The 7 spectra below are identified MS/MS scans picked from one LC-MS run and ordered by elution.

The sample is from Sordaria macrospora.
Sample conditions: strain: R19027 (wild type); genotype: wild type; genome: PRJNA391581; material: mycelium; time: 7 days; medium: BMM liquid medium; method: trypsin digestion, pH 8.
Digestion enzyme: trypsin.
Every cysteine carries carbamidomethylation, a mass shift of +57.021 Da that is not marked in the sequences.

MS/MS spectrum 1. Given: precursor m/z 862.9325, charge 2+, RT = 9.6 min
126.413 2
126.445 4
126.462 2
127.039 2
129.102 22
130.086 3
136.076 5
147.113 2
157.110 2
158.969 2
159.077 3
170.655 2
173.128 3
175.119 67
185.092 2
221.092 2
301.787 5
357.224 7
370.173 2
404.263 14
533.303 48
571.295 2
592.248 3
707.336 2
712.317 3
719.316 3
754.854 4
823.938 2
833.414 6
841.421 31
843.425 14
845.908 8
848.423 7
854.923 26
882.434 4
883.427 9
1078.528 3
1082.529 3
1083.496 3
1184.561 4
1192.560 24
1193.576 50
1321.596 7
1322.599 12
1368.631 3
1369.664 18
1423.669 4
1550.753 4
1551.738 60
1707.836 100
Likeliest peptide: SLRGQTAESFDETKR
Assignment confidence: fairly high, 90%
PTMs: none
Protein's organism: Sordaria macrospora
Residues whose order the peaks leave open: S1-R3, G4-T6, A7-E8, S9-D11, T13-K14
Annotated peaks: 157.110 (y1-18) | 173.128 (a2) | 175.119 (y1) | 357.224 (b3) | 404.263 (y3) | 533.303 (y4) | 843.425 (b8) | 882.434 (y7) | 1082.529 (y9) | 1192.560 (b11) | 1321.596 (b12) | 1322.599 (b12 M+1) | 1368.631 (y12) | 1550.753 (b14)

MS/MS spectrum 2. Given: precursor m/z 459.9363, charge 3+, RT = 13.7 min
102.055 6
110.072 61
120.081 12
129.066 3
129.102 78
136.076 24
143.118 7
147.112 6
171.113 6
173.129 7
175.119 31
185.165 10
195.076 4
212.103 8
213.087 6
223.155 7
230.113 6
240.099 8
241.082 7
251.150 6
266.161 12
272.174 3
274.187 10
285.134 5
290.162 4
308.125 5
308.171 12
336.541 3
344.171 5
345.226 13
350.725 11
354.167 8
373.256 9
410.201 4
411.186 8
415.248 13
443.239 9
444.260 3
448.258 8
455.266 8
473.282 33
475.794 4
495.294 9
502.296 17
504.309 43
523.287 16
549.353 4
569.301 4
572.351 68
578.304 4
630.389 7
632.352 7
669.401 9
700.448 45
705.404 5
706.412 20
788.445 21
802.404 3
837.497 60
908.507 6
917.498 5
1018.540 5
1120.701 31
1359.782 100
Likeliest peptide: QELGLHKVQAVR
Assignment confidence: high, 99%
PTMs: none
Protein's organism: Sordaria macrospora
Residues whose order the peaks leave open: Q1-E2
Annotated peaks: 102.055 (E immonium) | 110.072 (H immonium) | 143.118 (int(LG-28)) | 171.113 (int(LG)) | 175.119 (y1) | 223.155 (int(LH-28)) | 230.113 (a2) | 240.099 (b2-18) | 241.082 (b2-17) | 251.150 (int(LH)) | 266.161 (int(HK)) | 274.187 (y2) | 308.171 (int(GLH)) | 336.541 (y9(3+)) | 345.226 (y3) | 350.725 (y6(2+)) | 354.167 (b3-17) | 410.201 (b4-18) | 411.186 (b4-17) | 444.260 (b8-18(2+)) | 473.282 (y4) | 475.794 (y8(2+)) | 504.309 (y9(2+)) | 523.287 (b5-18) | 572.351 (y5) | 700.448 (y6) | 788.445 (b7-18) | 837.497 (y7) | 1120.701 (y10)

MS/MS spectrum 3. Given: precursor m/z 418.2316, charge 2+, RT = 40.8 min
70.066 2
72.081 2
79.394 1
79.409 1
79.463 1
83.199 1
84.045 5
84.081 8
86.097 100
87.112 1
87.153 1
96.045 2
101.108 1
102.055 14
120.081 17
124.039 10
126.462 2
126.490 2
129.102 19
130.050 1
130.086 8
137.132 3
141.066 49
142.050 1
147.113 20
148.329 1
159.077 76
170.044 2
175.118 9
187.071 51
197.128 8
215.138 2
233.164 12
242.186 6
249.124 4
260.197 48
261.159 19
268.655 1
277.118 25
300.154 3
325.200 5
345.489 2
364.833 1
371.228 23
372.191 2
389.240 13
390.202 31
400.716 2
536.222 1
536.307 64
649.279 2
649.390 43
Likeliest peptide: GEIFELK
Assignment confidence: high, 99%
PTMs: none
Residues whose order the peaks leave open: G1-E2
Annotated peaks: 84.045 (E-18 immonium) | 84.081 (K-17 immonium) | 86.097 (L/I immonium) | 101.108 (K immonium) | 102.055 (E immonium) | 120.081 (F immonium) | 129.102 (y1-18) | 130.086 (y1-17) | 147.113 (y1) | 159.077 (a2) | 187.071 (b2) | 233.164 (int(IF-28)) | 242.186 (y2-18) | 249.124 (int(FE-28)) | 260.197 (y2) | 261.159 (int(IF)) | 268.655 (y4(2+)) | 277.118 (int(FE)) | 300.154 (b3) | 325.200 (y5(2+)) | 371.228 (y3-18) | 372.191 (int(EIF-18)) | 389.240 (y3) | 390.202 (int(EIF)) | 536.307 (y4) | 649.390 (y5)

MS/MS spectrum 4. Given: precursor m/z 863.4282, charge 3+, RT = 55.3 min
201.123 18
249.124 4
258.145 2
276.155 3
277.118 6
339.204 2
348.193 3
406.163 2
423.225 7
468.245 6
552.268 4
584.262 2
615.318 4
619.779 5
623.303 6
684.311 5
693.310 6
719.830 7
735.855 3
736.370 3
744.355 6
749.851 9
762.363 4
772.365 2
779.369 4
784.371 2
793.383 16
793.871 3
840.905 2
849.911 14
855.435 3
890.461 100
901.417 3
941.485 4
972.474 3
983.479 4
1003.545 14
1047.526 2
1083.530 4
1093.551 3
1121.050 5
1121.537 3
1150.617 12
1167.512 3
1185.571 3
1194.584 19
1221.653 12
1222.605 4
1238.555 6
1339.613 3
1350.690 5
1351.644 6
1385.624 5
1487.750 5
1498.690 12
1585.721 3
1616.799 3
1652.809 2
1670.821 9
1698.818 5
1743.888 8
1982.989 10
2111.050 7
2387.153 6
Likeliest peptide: TVFEETHKEHEAFLPGLAEFEK
Assignment confidence: high, 99%
PTMs: none
Protein's organism: Sordaria macrospora
Residues whose order the peaks leave open: T1-V2, H7-K8, P15-L17, E21-K22
Annotated peaks: 201.123 (b2) | 249.124 (int(FE-28)) | 258.145 (y2-18) | 276.155 (y2) | 277.118 (int(FE)) | 339.204 (int(PGLA)) | 348.193 (b3) | 406.163 (int(FEE)) | 423.225 (y3) | 468.245 (int(PGLAE)) | 552.268 (y4) | 615.318 (int(PGLAEF)) | 623.303 (y5) | 684.311 (b11(2+)) | 719.830 (b12(2+)) | 735.855 (y13-17(2+)) | 784.371 (b13-18(2+)) | 793.383 (b13(2+)) | 840.905 (b14-18(2+)) | 849.911 (b14(2+)) | 890.461 (y8) | 941.485 (y16(2+)) | 972.474 (b8) | 983.479 (b17(2+)) | 1003.545 (y9) | 1047.526 (y18-18(2+)) | 1083.530 (b19(2+)) | 1121.050 (y19(2+)) | 1150.617 (y10) | 1185.571 (y20-18(2+)) | 1194.584 (y20(2+)) | 1221.653 (y11) | 1350.690 (y12) | 1487.750 (y13) | 1585.721 (b13) | 1616.799 (y14) | 1670.821 (a14) | 1698.818 (b14) | 1982.989 (y17)

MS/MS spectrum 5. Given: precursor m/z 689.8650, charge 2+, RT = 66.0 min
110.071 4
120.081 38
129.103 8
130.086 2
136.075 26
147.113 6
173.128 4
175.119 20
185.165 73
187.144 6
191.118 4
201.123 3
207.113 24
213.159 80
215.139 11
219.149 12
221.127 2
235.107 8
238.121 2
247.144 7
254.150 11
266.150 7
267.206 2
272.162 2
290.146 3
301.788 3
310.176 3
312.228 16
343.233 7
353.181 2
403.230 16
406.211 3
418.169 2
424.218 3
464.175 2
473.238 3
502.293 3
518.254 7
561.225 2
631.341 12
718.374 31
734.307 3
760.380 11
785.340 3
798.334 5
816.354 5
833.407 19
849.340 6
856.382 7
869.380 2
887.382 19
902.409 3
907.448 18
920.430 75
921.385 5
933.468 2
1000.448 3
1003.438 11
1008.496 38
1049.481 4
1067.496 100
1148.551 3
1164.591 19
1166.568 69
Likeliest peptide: VIVFSDSLDIDR
Assignment confidence: high, 99%
PTMs: none
Protein's organism: Sordaria macrospora
Residues whose order the peaks leave open: V1-I2
Annotated peaks: 120.081 (F immonium) | 173.128 (int(SL-28)) | 175.119 (y1) | 185.165 (a2) | 201.123 (int(SL)) | 207.113 (int(FS-28)) | 213.159 (b2) | 219.149 (int(VF-28)) | 235.107 (int(FS)) | 247.144 (int(VF)) | 290.146 (y2) | 312.228 (b3) | 403.230 (y3) | 518.254 (y4) | 631.341 (y5) | 718.374 (y6) | 833.407 (y7) | 920.430 (y8) | 1049.481 (y9-18) | 1067.496 (y9) | 1148.551 (y10-18) | 1166.568 (y10)

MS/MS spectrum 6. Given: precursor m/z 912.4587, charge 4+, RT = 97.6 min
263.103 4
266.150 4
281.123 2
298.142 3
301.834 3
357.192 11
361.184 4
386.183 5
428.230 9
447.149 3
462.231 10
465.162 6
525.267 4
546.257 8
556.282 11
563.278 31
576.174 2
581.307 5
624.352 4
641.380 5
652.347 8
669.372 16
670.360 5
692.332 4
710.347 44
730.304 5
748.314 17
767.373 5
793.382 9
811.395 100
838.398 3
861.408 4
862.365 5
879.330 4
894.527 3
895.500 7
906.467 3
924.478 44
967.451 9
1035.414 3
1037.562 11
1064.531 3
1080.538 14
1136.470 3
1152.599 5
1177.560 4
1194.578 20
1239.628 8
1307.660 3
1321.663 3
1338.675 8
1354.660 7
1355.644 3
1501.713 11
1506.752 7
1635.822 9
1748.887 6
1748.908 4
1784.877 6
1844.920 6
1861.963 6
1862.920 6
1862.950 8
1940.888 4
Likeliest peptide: GLWAQLPTNDKNPAELNPSVFDSDLITFTTDAR
Assignment confidence: high, 99%
PTMs: none
Protein's organism: Sordaria macrospora
Residues whose order the peaks leave open: G1-W3, P7-N12, P13-A14, P18-V20, D31-R33
Annotated peaks: 263.103 (int(FD)) | 298.142 (int(PAE)) | 357.192 (b3) | 361.184 (y3) | 386.183 (int(WAQ)) | 428.230 (b4) | 462.231 (y4) | 465.162 (int(FDSD)) | 525.267 (int(PAELN)) | 546.257 (y5-17) | 556.282 (b5) | 563.278 (y5) | 641.380 (a6) | 652.347 (b6-17) | 669.372 (b6) | 692.332 (y6-18) | 710.347 (y6) | 793.382 (y7-18) | 811.395 (y7) | 906.467 (y8-18) | 924.478 (y8) | 1037.562 (y9) | 1064.531 (b20-18(2+)) | 1152.599 (y10) | 1239.628 (y11) | 1321.663 (b12-17) | 1338.675 (b12) | 1354.660 (y12) | 1501.713 (y13) | 1506.752 (b14) | 1635.822 (b15) | 1748.887 (b16) | 1784.877 (y16) | 1844.920 (b17-18) | 1862.950 (b17)

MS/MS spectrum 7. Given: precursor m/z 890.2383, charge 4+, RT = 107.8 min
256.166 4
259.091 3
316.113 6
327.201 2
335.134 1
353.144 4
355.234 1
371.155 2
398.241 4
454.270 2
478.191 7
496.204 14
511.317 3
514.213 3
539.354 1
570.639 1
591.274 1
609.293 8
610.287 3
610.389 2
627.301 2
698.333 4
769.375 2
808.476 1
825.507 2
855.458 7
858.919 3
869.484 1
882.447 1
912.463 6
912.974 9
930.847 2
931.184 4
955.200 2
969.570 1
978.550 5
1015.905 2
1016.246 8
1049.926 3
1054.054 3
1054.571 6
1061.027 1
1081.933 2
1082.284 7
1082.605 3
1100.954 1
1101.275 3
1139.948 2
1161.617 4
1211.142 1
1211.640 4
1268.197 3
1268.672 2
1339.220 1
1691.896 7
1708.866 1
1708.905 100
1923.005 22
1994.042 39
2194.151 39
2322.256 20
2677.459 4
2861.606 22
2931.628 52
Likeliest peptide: (ac)-TDGPTLAAIAALVKSLAVDPATTQTSGLRPSTHVR
Assignment confidence: fairly high, 90%
PTMs: acetylation on the N-terminus
Protein's organism: Sordaria macrospora
Residues whose order the peaks leave open: T1-D2, P4-T5, A10-L12, P20-S26, G27-R35
Annotated peaks: 256.166 (int(LAA)) | 259.091 (b2) | 316.113 (b3) | 327.201 (int(AAIA)) | 355.234 (int(AALV)) | 371.155 (int(DGPT)) | 496.204 (b5-18) | 514.213 (b5) | 609.293 (b6-18) | 627.301 (b6) | 698.333 (b7) | 769.375 (b8) | 882.447 (b9) | 912.463 (y17(2+)) | 1054.054 (y20(2+)) | 1161.617 (y22(2+)) | 1211.142 (y23(2+)) | 1268.672 (b26(2+)) | 1691.896 (y16-17) | 1708.905 (y16) | 1923.005 (y18) | 1994.042 (y19) | 2194.151 (y21) | 2322.256 (y22) | 2931.628 (y29)